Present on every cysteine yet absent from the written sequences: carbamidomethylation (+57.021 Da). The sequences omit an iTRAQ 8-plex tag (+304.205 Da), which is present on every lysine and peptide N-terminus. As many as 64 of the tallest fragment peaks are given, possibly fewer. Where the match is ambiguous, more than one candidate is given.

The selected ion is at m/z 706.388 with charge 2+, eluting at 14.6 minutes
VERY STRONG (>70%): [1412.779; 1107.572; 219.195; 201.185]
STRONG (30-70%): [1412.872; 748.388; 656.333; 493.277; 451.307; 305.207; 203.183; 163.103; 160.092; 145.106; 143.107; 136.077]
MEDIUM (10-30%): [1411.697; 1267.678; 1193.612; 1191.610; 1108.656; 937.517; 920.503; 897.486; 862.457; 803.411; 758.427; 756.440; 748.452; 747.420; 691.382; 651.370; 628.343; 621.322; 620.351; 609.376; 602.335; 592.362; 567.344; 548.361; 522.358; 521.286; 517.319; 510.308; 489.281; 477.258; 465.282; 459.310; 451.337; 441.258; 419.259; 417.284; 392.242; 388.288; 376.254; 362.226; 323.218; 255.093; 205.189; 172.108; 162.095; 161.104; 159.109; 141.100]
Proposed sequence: GMYFSAK
Conf.: 90%
Also possible: none
Cleavages seen: 3 of 6
Order not fixed by the main ion series: G1-M2, Y3-F4, A6-K7
Peaks accounted for: 136.077: imm Y | 465.282: a2 | 493.277: b2 | 522.358: y2 | 592.362: y3-17 | 628.343: a3 | 803.411: b4

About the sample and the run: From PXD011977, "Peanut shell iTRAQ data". Sample species: Arachis hypogaea. Protease for the digest: trypsin. Source instrument: TripleTOF 5600.